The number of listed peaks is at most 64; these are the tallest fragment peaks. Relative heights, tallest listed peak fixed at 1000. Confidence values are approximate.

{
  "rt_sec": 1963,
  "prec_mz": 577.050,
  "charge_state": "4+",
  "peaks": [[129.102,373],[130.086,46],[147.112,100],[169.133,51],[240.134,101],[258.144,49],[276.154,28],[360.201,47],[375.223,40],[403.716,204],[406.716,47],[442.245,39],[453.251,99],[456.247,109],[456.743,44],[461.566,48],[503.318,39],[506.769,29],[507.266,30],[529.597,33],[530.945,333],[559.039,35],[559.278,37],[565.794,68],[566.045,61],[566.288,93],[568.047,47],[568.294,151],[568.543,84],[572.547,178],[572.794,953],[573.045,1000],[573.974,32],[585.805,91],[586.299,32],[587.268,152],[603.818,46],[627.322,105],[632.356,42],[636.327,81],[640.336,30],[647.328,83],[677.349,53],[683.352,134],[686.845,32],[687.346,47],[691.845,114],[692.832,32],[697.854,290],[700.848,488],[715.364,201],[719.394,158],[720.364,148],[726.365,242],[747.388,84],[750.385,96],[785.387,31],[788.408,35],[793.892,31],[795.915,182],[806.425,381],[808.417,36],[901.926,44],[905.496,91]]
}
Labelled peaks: [(147.11, "y1"), (276.15, "y2"), (375.22, "y3"), (503.32, "y4"), (632.36, "y5"), (719.39, "y6"), (360.20, "y6++"), (806.43, "y7"), (403.72, "y7++"), (905.50, "y8"), (453.25, "y8++"), (568.29, "y10++"), (603.82, "y11++"), (647.33, "y12++"), (697.85, "y13++"), (747.39, "y14++"), (795.92, "y15++"), (530.95, "y15+++"), (640.34, "y18+++"), (683.35, "y19+++"), (726.37, "y20+++"), (258.14, "b2"), (587.27, "b5"), (715.36, "b6"), (406.72, "b7++"), (456.25, "b8++"), (506.77, "b9++"), (585.81, "b11++"), (636.33, "b12++"), (700.85, "b13++"), (750.39, "b14++"), (793.89, "b15++"), (529.60, "b15+++"), (901.93, "b17++"), (677.35, "b19+++"), (720.36, "b20+++"), (129.10, "y1-H2O"), (130.09, "y1-NH3"), (788.41, "y7-H2O"), (240.13, "b2-H2O"), (627.32, "b12-H2O++"), (691.85, "b13-H2O++"), (785.39, "b15-NH3++"), (572.55, "parent-H2O++++"), (572.79, "parent-NH3++++"), (507.27, "b9++ M+1"), (573.05, "parent-NH3++++ M+1")]
Peptide call: KEEAEKPVTSATEVSSEKVEK
Reliability: confident, 99%
PTMs: none
Chemical formula: C97H165N25O39
Matched intensity: 90%
Bond coverage: 19 of 20
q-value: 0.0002
Protein match: Ataxin-2 homolog (ath1, Q9USW1)
Position in protein: 366-386
Organism: Schizosaccharomyces pombe
Precursor neutral mass: 2304.171 Da

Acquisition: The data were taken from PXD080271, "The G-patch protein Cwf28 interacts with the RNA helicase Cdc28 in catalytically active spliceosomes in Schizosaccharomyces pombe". The sample was sourced from Schizosaccharomyces pombe. Recorded for this sample: strain: h- cwf28-TAP::KanMX4; genotype: Cwf28 C-terminally TAP-tagged; material: tandem affinity purification eluate from cells; treatment: bait: Cwf28-TAP; medium: YE + 5S, 32 °C; extract: tandem affinity purification, tryptic digest. The sample was digested using trypsin. Instrument and fragmentation method: LTQ Orbitrap Elite, HCD.